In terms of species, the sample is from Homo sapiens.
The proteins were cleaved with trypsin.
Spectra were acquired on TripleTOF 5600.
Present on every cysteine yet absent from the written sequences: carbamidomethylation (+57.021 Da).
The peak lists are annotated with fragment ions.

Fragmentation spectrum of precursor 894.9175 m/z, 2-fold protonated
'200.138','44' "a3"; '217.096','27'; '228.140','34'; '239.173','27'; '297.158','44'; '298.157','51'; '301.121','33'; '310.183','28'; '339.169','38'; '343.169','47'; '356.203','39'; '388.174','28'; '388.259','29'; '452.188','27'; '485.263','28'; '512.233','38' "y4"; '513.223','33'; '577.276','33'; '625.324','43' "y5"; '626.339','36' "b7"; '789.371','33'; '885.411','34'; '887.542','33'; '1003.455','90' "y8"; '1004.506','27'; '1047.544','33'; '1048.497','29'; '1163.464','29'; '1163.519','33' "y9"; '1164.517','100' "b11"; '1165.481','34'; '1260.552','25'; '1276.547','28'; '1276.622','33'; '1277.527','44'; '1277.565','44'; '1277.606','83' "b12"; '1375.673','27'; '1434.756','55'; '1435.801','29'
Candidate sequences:
1. AVGDGILCNTYIDSYK, probability 90%
Molecular formula: C78H121N19O27S; Cleavages seen: 4 of 15; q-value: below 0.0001; Protein match: Programmed cell death protein 4 (PDCD4, Q53EL6); Organism: Homo sapiens; Order not fixed by the main ion series: A1-L7, N9-Y11, D13-K16